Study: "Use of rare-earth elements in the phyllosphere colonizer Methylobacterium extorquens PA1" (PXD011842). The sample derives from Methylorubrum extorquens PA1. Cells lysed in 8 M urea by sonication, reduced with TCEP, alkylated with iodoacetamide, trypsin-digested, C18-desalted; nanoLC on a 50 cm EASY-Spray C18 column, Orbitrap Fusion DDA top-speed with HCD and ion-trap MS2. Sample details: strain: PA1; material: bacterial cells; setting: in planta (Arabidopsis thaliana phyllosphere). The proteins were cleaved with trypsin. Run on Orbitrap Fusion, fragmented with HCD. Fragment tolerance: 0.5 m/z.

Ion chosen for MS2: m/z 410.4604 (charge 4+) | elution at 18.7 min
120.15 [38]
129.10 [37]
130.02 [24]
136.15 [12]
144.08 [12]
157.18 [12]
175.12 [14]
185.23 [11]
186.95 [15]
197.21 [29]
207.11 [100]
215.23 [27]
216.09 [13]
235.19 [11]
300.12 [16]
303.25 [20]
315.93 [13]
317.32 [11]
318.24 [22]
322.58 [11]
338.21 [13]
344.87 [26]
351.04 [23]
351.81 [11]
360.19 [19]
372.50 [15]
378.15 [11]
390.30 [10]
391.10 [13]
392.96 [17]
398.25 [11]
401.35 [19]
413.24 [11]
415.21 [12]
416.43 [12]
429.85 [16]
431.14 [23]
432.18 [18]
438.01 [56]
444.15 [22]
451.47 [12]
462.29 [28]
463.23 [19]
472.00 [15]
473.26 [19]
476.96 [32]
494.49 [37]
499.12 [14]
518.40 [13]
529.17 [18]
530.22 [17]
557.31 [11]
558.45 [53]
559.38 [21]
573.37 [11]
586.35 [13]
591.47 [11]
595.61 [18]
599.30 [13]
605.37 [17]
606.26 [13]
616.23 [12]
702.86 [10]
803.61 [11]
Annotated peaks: 120.15 -> imm(F); 129.10 -> y1-H2O; 207.11 -> a2; 235.19 -> b2; 303.25 -> y2; 360.19 -> y3; 413.24 -> y4-H2O; 431.14 -> y4; 595.61 -> y11 2+ or b11-H2O 2+; 605.37 -> y6; 702.86 -> y13 2+
Sequence: SFSQDRELASSAGRK (0.99)
Modifications: none
Share of listed intensity explained: 25%
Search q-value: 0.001
Precursor neutral mass: 1637.812 Da